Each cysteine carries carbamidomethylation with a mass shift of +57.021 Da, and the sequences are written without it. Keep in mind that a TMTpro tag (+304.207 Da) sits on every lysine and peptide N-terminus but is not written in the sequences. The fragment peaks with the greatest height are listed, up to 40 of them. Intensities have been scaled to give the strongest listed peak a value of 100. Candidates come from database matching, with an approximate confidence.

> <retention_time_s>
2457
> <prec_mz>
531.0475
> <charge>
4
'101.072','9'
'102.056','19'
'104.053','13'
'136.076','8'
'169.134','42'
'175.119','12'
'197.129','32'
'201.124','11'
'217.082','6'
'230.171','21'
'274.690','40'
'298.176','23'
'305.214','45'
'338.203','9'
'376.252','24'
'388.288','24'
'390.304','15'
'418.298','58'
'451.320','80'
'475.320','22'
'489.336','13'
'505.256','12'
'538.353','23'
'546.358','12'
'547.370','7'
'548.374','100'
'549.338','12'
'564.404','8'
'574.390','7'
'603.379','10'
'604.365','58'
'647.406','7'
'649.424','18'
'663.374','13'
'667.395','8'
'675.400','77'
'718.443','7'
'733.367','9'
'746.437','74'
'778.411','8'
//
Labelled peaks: 451.320 [y1]; 538.353 [y2]; 667.395 [y3]; 418.298 [b1]; 549.338 [b2]; 778.411 [b4]; 390.304 [a1]; 102.056 [immonium E]; 104.053 [immonium M]; 305.214 [tag ion]
Best hit: IMNDKDEESK (0.99)
Theoretical neutral mass: 2120.1605 Da
Error: +0.2 ppm
Bond coverage: 6 of 9
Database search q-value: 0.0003
Residues the ladder does not order: N3-D4, K5-E7
Probably co-isolated: AVEAAPVTPK, 3+, precursor 531.00. Ions: 475.320 [b2]; 548.374 [y2]; 604.365 [b3]; 649.424 [y3]; 675.400 [b4]; 746.437 [b5]

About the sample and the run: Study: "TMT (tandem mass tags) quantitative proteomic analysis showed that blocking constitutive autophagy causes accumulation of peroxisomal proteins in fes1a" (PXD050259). Derived from Arabidopsis thaliana. Conditions of this sample: material: seedlings; medium: MS solid medium. Proteins were digested with trypsin. Acquisition: HCD on Q Exactive HF.